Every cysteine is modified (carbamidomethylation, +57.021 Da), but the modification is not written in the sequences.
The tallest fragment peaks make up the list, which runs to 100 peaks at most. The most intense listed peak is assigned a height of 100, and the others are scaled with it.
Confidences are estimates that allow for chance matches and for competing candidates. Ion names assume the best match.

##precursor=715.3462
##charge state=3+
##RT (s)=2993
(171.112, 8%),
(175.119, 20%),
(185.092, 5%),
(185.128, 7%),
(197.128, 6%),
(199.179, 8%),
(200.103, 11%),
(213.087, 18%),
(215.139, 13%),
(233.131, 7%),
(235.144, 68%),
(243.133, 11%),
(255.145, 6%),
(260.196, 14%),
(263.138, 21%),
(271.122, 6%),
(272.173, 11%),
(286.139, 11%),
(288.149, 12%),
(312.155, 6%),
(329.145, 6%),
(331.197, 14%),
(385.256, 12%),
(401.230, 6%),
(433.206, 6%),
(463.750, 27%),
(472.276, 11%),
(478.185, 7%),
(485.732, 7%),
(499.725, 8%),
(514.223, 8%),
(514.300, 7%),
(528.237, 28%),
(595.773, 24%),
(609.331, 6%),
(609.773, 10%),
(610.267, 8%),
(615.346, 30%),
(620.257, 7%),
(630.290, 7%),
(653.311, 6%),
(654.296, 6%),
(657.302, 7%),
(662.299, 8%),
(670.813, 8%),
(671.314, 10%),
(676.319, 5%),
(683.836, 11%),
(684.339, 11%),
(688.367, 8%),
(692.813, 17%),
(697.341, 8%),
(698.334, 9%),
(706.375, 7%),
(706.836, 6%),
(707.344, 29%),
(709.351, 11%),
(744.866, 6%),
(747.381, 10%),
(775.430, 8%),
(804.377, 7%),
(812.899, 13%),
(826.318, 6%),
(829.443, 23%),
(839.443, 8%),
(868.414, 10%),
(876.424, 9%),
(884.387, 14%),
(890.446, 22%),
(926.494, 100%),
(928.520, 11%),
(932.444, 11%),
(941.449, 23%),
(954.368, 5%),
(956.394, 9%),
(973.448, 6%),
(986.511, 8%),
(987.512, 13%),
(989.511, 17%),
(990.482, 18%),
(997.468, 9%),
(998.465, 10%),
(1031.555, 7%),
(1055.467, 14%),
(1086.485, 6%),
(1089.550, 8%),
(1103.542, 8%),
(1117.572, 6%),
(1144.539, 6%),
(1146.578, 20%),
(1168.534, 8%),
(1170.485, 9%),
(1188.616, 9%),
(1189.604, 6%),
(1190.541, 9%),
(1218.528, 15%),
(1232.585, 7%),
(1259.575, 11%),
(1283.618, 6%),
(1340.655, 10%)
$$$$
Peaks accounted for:
y8: 926.49
a2: 235.14
y5: 615.35
b9²⁺: 528.24
y8²⁺: 463.75
y16²⁺: 941.45
y7: 829.44
b2: 263.14
y10: 1146.58
y1: 175.12
int. PD: 213.09
b10: 1218.53
b9: 1055.47
y14²⁺: 812.90
int. EL-CO: 215.14
y3: 385.26
p-H2O³⁺: 709.35
y16-H2O²⁺: 932.44
y2: 272.17
int. EL: 243.13
y15-NH3²⁺: 868.41
b10²⁺: 609.77
y12: 1340.66
b8: 998.47
a10: 1190.54
y9: 1089.55
b8²⁺: 499.73
y4: 514.30
b5: 657.30
b6: 804.38
y2-NH3: 255.15
int. PDV: 312.16
y11: 1283.62
int. PD-CO: 185.09
Best hit: YVEQHFGHGYPDVTELPR
Probability correct: 0.99
Precursor mass error: +2.1 ppm | Intensity explained: 49% | Bond coverage: 14 of 17 | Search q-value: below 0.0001 | Protein match: UDP-glucuronosyltransferase (A0A7M7LM00) | Location: 222-239 | Neutral mass: 2143.017 Da
Probable second peptide in the scan: AVDFICDHPDIK (2+), giving b2 171.11, y2 260.20, b3 286.14, b4 433.21, y4 472.28, y5 609.33, y7 884.39, y9 1144.54, b10 1170.49, y10 1259.58

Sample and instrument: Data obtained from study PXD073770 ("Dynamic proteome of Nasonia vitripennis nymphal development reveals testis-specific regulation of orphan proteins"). Sample origin: Nasonia vitripennis. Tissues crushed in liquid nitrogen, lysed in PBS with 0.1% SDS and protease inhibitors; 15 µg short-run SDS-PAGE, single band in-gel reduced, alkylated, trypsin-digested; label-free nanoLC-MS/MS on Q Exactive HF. The enzyme used for digestion was trypsin. The mass spectrometer was Q Exactive HF.